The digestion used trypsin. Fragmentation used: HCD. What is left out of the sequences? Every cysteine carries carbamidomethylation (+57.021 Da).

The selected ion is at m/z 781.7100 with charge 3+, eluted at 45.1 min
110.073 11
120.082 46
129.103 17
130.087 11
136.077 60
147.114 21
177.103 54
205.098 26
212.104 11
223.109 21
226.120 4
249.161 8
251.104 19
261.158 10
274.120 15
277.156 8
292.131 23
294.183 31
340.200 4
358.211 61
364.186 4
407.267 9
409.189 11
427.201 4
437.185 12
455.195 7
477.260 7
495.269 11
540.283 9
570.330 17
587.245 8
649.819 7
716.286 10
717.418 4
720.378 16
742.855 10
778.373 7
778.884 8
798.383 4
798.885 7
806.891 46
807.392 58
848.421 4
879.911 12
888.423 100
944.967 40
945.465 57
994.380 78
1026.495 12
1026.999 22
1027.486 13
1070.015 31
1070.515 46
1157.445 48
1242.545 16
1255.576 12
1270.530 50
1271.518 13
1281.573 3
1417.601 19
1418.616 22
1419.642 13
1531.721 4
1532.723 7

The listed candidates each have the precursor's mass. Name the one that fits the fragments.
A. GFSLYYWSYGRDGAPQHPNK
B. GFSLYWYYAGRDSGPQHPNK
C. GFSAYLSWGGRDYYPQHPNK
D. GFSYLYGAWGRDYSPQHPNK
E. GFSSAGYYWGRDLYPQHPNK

D, GFSYLYGAWGRDYSPQHPNK. Matched b and y ions by option: 12 for A, 10 for B, 9 for C, 16 for D and 9 for E.

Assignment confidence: 99%
Marked peaks: H immonium 110.07 | F immonium 120.08 | y(1)-H2O 129.10 | y(1)-NH3 130.09 | Y immonium 136.08 | y(1) 147.11 | a(2) 177.10 | b(2) 205.10 | internal-PN 212.10 | internal-SY-CO 223.11 | internal-PQ 226.12 | internal-YL-CO 249.16 | internal-SY 251.10 | y(2) 261.16 | b(3)-H2O 274.12 | internal-YL 277.16 | b(3) 292.13 | y(3)-H2O 340.20 | y(3) 358.21 | internal-SYL 364.19 | a(4) 427.20 | b(4)-H2O 437.19 | b(4) 455.20 | y(4)-H2O 477.26 | y(4) 495.27 | y(11)++ 649.82 | y(6) 720.38 | y(12)++ 742.86 | y(13)++ 778.37 | y(14)-NH3++ 798.38 | y(14)-NH3++ isotope 798.89 | y(14)++ 806.89 | y(14)++ isotope 807.39 | y(15)-NH3++ 879.91 | y(15)++ 888.42 | y(16)++ 944.97 | y(16)++ isotope 945.47 | y(17)++ 1026.50 | y(17)++ isotope 1027.00 | y(18)++ 1070.02 | y(18)++ isotope 1070.52